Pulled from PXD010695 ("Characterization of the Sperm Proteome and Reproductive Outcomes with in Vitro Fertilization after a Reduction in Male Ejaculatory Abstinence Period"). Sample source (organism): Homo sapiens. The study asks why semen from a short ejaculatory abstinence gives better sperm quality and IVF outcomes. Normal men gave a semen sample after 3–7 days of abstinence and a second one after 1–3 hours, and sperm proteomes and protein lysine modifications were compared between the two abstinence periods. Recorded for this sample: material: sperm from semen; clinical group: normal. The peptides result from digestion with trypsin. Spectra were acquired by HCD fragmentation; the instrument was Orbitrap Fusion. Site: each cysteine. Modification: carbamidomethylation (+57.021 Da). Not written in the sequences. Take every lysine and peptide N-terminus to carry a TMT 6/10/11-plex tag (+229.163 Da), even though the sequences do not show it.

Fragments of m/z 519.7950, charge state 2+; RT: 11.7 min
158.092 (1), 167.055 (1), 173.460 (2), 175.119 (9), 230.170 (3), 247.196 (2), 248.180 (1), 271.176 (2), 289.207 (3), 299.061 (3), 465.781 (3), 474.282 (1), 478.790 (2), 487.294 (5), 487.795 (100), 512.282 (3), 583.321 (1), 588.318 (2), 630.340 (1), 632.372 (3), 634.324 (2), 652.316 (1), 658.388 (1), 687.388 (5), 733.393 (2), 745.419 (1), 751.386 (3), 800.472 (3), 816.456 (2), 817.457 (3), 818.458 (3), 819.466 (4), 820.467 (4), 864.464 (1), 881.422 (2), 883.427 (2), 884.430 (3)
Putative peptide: SM[Oxidation]STVIR (confidence 90%)
Mods: oxidation on M2
Chemical formula: C40[13C]4H80N11[15N]O14S
Matched intensity: 71%
Bond coverage: 3 of 6
Observed mass: 1037.575 Da
Stretches of unproven order: S1-T4
Interpreted peaks:
158.092  y1-17
175.119  y1
230.170  intact tag
271.176  y2-17
289.207  a1
487.795  parent-64^2
588.318  b4-64
652.316  b4
658.388  y6-64
687.388  b5-64
751.386  b5
800.472  b6-64
864.464  b6